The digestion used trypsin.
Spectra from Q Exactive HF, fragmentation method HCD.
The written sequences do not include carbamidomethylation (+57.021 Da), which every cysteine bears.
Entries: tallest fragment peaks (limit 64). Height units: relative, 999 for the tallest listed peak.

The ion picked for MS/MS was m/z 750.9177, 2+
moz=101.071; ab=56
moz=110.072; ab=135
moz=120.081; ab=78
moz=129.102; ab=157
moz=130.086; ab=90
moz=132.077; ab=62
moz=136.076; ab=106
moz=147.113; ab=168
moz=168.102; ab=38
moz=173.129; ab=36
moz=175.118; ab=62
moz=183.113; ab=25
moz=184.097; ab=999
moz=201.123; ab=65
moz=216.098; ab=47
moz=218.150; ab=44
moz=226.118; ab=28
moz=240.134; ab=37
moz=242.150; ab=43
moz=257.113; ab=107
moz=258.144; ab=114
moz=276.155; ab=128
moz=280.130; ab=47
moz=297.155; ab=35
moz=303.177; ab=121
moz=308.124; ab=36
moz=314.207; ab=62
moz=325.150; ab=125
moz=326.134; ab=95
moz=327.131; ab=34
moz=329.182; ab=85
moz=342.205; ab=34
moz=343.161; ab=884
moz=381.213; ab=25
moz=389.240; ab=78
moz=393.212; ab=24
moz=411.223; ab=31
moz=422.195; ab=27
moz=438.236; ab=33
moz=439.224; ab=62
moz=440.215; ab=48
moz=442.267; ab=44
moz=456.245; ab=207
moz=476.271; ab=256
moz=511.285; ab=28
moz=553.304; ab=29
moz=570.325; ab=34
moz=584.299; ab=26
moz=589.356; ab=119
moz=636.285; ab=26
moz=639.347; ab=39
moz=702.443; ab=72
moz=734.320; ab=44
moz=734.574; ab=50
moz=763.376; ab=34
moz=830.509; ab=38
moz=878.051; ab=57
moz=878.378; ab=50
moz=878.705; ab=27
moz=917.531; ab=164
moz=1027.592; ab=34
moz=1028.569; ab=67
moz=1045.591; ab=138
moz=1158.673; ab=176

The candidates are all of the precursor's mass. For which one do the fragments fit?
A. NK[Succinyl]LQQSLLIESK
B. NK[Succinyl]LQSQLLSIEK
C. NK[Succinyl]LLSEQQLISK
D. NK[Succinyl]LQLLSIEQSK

Candidate B: NK[Succinyl]LQSQLLSIEK.

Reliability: firm, 99%
Peak identities: immonium Q = 101.071 | y1-H2O = 129.102 | y1-NH3 = 130.086 | y1 = 147.113 | LS-CO internal = 173.129 | LS-H2O internal = 183.113 | LS internal = 201.123 | QS internal = 216.098 | LQ internal = 242.150 | y2-H2O = 258.144 | y2 = 276.155 | LLS internal = 314.207 | b2-H2O = 325.150 | b2-NH3 = 326.134 | LQS internal = 329.182 | K[Succinyl]L internal = 342.205 | b2 = 343.161 | y3 = 389.240 | b3-H2O = 438.236 | b3-NH3 = 439.224 | SQLL internal = 442.267 | b3 = 456.245 | y4 = 476.271 | b4 = 584.299 | y5 = 589.356 | y6 = 702.443 | y8 = 917.531 | y9-NH3 = 1028.569 | y9 = 1045.591 | y10 = 1158.673